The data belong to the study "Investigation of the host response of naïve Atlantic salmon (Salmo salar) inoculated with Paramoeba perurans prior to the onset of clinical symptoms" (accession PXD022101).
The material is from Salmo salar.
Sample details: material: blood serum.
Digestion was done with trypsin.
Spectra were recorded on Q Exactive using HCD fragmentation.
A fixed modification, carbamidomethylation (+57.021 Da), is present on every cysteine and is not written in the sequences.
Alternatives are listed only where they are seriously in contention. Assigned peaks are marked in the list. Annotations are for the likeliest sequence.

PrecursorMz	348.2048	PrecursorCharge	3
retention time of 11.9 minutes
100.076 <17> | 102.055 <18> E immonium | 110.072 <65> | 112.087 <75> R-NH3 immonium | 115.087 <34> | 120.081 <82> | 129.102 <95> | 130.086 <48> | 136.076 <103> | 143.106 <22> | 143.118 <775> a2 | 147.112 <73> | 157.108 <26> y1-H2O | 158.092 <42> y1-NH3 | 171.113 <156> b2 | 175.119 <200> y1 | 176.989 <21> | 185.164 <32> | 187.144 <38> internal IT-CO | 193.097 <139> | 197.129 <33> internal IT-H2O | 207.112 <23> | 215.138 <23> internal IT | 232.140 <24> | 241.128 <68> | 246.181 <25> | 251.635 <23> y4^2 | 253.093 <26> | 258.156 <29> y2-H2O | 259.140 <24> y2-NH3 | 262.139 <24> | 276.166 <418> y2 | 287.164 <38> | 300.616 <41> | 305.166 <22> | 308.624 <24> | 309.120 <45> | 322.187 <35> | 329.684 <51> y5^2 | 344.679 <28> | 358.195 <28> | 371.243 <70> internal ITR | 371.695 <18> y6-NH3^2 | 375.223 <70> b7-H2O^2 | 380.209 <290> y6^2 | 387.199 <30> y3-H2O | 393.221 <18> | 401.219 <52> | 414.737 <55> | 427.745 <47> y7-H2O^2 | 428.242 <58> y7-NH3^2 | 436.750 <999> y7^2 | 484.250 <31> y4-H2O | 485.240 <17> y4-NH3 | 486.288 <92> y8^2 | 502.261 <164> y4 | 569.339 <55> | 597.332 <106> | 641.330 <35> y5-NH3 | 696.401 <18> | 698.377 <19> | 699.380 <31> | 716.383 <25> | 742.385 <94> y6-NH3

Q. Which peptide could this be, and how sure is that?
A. AVITRPETR
ID confidence: 0.99
Close rivals: none close

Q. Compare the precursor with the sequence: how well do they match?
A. The error is -0.5 ppm relative to the theoretical m/z of 348.2050.

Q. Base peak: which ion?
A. The peak at m/z 436.750 is y7^2: the last 7 residues (ITRPETR), charge 2+.

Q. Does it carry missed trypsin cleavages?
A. Zero.

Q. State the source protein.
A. Serotransferrin-1 (tf1, P80426), residues 592 to 600 (other genes whose proteins hold it: 4).